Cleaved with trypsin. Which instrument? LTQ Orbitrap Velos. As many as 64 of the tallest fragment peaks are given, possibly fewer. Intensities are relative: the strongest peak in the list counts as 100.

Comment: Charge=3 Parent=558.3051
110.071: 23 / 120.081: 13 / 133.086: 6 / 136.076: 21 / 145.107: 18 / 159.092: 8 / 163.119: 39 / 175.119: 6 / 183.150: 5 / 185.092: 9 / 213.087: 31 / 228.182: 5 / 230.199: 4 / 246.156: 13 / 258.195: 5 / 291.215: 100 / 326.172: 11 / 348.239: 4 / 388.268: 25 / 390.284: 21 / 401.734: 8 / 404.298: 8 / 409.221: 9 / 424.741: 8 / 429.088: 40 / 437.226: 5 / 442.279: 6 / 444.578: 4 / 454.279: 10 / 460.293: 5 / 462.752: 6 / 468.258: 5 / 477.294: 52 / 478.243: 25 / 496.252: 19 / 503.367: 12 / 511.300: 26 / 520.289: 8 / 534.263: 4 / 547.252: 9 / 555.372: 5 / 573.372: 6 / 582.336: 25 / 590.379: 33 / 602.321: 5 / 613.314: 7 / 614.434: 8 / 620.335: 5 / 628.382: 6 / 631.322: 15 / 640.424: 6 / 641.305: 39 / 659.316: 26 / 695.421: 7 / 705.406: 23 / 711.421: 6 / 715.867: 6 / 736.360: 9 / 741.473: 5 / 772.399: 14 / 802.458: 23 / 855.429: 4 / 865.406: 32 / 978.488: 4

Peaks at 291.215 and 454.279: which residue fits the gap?
A gap of 163.064 fits tyrosine (Y), residue mass 163.063.

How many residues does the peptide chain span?
12 residues.

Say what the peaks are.
y1 +K[+144.1021] (291.215), y2 +Y (454.279), y3 +G (511.300), y4 +A (582.336), y5 +L (695.421), b1 +[+144.1021]-I (258.195), b3 +FD (520.289), b5 +SE (736.360), b6 +E (865.406), b7 +I (978.488), a1 (230.199), imm F (120.081), imm Y (136.076)

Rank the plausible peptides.
[+144.1021]-IFDSEEILAGYK[+144.1021]
Confidence: confident
Alternatives: -

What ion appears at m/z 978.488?
Assignment for m/z 978.488: b7, i.e. the first 7 residues (IFDSEEI), charge 1+.

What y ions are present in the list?
y1, y2, y3, y4 and y5.